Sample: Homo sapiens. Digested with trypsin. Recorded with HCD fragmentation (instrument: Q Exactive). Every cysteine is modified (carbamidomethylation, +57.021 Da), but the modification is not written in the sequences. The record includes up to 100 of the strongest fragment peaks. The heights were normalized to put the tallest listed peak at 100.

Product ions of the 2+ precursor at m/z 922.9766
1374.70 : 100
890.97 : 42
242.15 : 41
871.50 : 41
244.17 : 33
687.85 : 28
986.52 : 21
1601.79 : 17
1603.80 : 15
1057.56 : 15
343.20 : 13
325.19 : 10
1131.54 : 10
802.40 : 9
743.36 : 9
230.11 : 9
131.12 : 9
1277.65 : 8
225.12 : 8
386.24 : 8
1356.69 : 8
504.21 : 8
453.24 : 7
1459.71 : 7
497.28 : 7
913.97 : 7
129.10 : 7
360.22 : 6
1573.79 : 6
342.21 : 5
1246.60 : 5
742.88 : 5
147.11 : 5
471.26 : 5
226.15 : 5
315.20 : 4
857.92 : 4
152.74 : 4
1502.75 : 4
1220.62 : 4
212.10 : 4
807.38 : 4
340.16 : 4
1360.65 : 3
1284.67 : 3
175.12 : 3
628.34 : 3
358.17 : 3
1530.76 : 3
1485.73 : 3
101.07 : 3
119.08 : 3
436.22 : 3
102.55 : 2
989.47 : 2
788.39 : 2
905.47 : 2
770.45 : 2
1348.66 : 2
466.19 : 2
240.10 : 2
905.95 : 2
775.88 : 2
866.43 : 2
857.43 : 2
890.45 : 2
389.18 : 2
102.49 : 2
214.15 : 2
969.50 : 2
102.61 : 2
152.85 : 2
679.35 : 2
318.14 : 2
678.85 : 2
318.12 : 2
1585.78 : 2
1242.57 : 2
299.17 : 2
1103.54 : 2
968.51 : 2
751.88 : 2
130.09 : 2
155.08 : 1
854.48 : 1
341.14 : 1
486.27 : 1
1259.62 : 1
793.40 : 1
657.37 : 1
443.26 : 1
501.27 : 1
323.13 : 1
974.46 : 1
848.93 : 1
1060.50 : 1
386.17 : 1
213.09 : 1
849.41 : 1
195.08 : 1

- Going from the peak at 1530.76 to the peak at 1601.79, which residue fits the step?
  The distance between the peaks is 71.03, which fits the residue mass of alanine (A), 71.04.

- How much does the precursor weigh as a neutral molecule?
  1843.939 Da, the result of (m/z minus 1.00728) times 2.

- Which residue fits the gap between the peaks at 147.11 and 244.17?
  Here the gap is 97.06, a match for proline (P) with its residue mass of 97.05.

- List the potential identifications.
  IQTQPGYAN[+0.9840]TLRDAAPK
Estimated probability: 0.99

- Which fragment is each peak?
  m/z 101.07: imm. Q
m/z 129.10: y1-H2O
m/z 130.09: y1-NH3
m/z 147.11: y1
m/z 155.08: int(PG)
m/z 212.10: int(QT-H2O)
m/z 214.15: a2
m/z 225.12: b2-NH3
m/z 226.15: y2-H2O
m/z 230.11: int(QT)
m/z 242.15: b2
m/z 244.17: y2
m/z 315.20: y3
m/z 318.14: int(PGY)
m/z 325.19: b3-H2O
m/z 340.16: int(QTQ-H2O)
m/z 343.20: b3
m/z 358.17: int(QTQ)
m/z 386.24: y4
m/z 389.18: int(PGYA)
m/z 443.26: a4
m/z 453.24: b4-H2O
m/z 471.26: b4
m/z 486.27: int(N[+0.9840]TLR)
m/z 501.27: y5
m/z 504.21: int(PGYAN[+0.9840])
m/z 657.37: y6
m/z 678.85: y13-H2O++
m/z 679.35: y13-NH3++
m/z 687.85: y13++
m/z 742.88: y14-H2O++
m/z 743.36: y14-NH3++
m/z 751.88: y14++
m/z 770.45: y7
m/z 788.39: b7
m/z 793.40: y15-H2O++
m/z 802.40: y15++
m/z 854.48: y8-NH3
m/z 857.43: y16-H2O++
m/z 857.92: y16-NH3++
m/z 866.43: y16++
m/z 871.50: y8
m/z 913.97: p-H2O++
m/z 968.51: y9-H2O
m/z 969.50: y9-NH3
m/z 974.46: b9
m/z 986.52: y9
m/z 1057.56: y10
m/z 1220.62: y11
m/z 1277.65: y12
m/z 1356.69: y13-H2O
m/z 1374.70: y13
m/z 1459.71: b13
m/z 1485.73: y14-NH3
m/z 1502.75: y14
m/z 1530.76: b14
m/z 1573.79: a15
m/z 1601.79: b15
m/z 1603.80: y15